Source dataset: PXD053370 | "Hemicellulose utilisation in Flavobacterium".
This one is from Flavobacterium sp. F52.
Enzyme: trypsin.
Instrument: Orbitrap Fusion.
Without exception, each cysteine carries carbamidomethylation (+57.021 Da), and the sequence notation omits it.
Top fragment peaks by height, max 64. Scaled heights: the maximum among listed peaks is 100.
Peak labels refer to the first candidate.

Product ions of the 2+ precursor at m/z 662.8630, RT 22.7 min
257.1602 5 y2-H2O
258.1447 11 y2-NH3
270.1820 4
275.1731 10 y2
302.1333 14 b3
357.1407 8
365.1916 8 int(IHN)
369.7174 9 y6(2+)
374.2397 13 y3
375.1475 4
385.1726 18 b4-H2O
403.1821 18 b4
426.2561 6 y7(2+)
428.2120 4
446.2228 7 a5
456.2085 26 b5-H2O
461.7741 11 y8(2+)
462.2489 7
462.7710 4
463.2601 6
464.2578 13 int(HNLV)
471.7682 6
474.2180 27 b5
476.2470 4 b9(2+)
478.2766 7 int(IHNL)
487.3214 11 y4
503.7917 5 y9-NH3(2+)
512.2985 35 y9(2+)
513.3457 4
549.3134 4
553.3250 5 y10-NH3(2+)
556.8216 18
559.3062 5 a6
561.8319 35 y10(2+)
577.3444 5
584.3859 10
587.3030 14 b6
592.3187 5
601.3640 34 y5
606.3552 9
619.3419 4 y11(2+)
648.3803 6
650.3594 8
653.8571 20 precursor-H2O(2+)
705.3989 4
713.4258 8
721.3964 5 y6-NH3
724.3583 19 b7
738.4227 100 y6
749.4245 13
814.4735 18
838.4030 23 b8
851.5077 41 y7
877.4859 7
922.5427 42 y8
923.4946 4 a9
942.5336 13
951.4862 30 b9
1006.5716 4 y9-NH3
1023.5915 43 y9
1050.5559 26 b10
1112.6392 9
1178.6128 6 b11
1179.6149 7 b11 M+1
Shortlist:
1) SDVTAIHNLVQK, 99%
Error: -2.4 ppm; Matched intensity: 80%; Cleavages seen: 11 of 11; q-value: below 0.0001; Observed mass: 1323.711 Da; Stretches of unproven order: none